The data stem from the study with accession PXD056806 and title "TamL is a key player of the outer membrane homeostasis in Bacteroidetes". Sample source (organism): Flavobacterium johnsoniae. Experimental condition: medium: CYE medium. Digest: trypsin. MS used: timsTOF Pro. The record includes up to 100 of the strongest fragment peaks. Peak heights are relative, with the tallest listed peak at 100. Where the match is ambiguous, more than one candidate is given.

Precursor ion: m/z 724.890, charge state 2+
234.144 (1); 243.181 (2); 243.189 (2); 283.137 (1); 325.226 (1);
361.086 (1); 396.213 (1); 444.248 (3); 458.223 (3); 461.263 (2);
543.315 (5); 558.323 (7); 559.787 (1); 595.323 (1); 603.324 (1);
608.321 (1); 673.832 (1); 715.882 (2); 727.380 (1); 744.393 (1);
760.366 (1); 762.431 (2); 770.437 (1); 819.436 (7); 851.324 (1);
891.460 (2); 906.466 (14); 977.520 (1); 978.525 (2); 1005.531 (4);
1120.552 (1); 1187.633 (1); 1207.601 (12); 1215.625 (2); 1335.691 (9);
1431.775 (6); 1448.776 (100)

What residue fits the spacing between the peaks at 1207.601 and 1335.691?
The spacing comes out at 128.090. That corresponds to lysine (K), residue mass 128.095.

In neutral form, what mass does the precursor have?
Taking the proton mass 1.00728 off the m/z and then multiplying by 2 gives 1447.765 Da.

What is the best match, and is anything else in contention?
IKSDVSGGFPQVSK (prob. 0.99)

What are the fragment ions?
1448.78  precursor
906.47  y9
1207.60  y12
1335.69  y13
558.32  y5
819.44  y8
543.32  b5
1005.53  y10
444.25  b4
891.46  b9
461.26  y4
715.88  precursor-H2O++
1215.63  b12
1120.55  y11
744.39  b8
1187.63  a12
608.32  b12++
234.14  y2

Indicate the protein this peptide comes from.
Hypothetical lipoprotein (Fjoh_1407, A5FK33), residues 131 to 144.

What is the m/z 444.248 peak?
m/z 444.248, ion b4, the first 4 residues (IKSD), charge 1+.

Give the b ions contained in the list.
b4, b5, b8, b9 and b12.

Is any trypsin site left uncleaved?
1 altogether: after K2.